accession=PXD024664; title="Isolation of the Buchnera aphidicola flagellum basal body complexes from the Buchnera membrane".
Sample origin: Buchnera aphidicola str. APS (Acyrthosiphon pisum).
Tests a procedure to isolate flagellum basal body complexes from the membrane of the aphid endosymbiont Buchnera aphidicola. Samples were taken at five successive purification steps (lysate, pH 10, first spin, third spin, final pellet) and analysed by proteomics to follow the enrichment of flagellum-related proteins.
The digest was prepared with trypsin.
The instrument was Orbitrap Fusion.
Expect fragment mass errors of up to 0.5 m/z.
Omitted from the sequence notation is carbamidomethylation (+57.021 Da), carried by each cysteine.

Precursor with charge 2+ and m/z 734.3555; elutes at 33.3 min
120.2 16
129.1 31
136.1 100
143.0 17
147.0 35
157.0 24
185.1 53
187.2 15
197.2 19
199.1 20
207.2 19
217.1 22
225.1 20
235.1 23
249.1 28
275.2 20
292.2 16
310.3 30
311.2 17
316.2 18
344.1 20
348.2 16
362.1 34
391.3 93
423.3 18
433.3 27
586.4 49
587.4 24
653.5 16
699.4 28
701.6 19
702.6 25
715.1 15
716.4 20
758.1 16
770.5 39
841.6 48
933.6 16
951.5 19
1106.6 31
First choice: M(+15.99)TICNMAIEIGAK
Certainty: 0.99
Mods: oxidation on M1; Precursor error: +2.2 ppm; Cleavages seen: 6 of 12; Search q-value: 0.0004; Measured neutral mass: 1466.696 Da; Order taken from the database: M1-T2, C4-M6, A7-I8, E9-I10, G11-A12
Ions assigned:
120.2  a1
129.1  y1-H2O
147.0  y1
249.1  b2
275.2  y3
344.1  b3-H2O
362.1  b3
701.6  y7
951.5  b8
1106.6  y10